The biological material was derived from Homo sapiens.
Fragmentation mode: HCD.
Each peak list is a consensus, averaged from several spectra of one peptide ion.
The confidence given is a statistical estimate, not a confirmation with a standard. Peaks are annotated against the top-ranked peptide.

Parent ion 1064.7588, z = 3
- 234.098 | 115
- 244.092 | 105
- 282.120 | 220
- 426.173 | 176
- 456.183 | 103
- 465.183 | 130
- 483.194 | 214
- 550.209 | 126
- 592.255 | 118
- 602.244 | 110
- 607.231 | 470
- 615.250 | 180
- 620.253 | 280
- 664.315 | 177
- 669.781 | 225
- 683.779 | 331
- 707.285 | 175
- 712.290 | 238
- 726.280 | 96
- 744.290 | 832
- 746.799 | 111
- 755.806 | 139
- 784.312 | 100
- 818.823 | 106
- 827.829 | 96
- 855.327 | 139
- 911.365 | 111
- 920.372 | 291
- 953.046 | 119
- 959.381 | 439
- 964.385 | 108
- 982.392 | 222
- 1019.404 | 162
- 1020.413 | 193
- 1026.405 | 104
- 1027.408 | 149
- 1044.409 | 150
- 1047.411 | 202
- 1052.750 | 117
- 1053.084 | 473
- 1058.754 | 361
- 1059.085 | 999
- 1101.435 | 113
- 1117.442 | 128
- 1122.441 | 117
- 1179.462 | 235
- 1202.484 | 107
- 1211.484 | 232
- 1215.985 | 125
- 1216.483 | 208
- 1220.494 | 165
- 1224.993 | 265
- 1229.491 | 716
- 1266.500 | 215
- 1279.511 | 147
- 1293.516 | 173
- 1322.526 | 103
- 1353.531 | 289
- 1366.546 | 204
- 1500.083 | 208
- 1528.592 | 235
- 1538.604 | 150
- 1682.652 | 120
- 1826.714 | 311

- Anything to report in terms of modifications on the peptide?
  None.

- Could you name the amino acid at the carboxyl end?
  Aspartate, written D.

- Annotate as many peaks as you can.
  [(244.092, "y2-H2O"), (282.120, "b3"), (426.173, "b5"), (465.183, "b6-H2O"), (483.194, "b6"), (550.209, "y6"), (592.255, "a7"), (602.244, "b7-H2O"), (607.231, "y7"), (615.250, "b13(2+)"), (620.253, "b7"), (683.779, "b14(2+)"), (707.285, "b8"), (712.290, "b15(2+)"), (726.280, "y8-H2O"), (744.290, "y8"), (746.799, "b16-H2O(2+)"), (755.806, "b16(2+)"), (784.312, "b17(2+)"), (818.823, "b18-H2O(2+)"), (827.829, "b18(2+)"), (855.327, "y9-NH3"), (911.365, "b20-H2O(2+)"), (920.372, "b20(2+)"), (959.381, "y10"), (982.392, "y21(2+)"), (1026.405, "b11-H2O"), (1027.408, "b23-NH3(2+)"), (1044.409, "b11"), (1058.754, "precursor-H2O(3+)"), (1059.085, "precursor-NH3(3+)"), (1101.435, "b12"), (1117.442, "b24(2+)"), (1122.441, "y11"), (1179.462, "y12"), (1211.484, "b13-H2O"), (1215.985, "b26-H2O(2+)"), (1216.483, "b26-NH3(2+)"), (1224.993, "b26(2+)"), (1229.491, "b13"), (1266.500, "y13"), (1293.516, "b27(2+)"), (1353.531, "y14"), (1366.546, "b14"), (1538.604, "y16"), (1682.652, "y18"), (1826.714, "y20")]

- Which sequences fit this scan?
    HGSGSGHSSSYGQHGSGSGQSSGYSQHGSGSGQD - confident

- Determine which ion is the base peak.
  The ion precursor-NH3(3+) accounts for m/z 1059.085: the whole peptide after loss of ammonia.

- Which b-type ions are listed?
  b3, b5, b6, b7, b8, b11, b12, b13, b14, b15, b16, b17, b18, b20, b24, b26 and b27.